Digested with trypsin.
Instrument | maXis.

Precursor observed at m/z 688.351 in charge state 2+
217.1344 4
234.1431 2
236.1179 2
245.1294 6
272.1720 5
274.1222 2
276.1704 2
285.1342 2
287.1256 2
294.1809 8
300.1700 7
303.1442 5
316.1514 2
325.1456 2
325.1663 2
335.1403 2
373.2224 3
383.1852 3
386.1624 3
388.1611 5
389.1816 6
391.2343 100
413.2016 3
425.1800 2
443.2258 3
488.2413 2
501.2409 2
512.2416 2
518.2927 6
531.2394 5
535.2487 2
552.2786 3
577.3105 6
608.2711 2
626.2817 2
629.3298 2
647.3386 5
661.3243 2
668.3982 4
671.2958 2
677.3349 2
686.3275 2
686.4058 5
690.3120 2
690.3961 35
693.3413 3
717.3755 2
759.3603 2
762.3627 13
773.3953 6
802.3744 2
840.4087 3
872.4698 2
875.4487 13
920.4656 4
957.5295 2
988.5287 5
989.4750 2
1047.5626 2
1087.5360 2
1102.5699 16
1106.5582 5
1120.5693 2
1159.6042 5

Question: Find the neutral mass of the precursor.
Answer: 1374.687 Da, the result of (m/z minus 1.00728) times 2.

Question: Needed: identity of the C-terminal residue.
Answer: That is arginine (R).

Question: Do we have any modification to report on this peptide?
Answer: Yes: carbamidomethylation on C2.

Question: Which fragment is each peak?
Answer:
* 274.1222 = b2
* 388.1611 = b3
* 501.2409 = b4
* 518.2927 = y4
* 629.3298 = y5-H2O
* 647.3386 = y5
* 762.3627 = y6
* 875.4487 = y7
* 988.5287 = y8
* 1102.5699 = y9

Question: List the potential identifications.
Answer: LC[Carbamidomethyl]NLLDETIER (prob. 90%)

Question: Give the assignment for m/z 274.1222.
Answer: The identity of the m/z 274.1222 peak is b2: the first 2 residues (LC), charge 1+.

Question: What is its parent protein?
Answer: Splicing factor SF3a60 homolog (ATO, Q9FG01), residues 332 to 342; the same sequence is also encoded elsewhere (other genes: 2).

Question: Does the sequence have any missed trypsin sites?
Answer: No missed sites.

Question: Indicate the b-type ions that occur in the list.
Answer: b2, b3 and b4.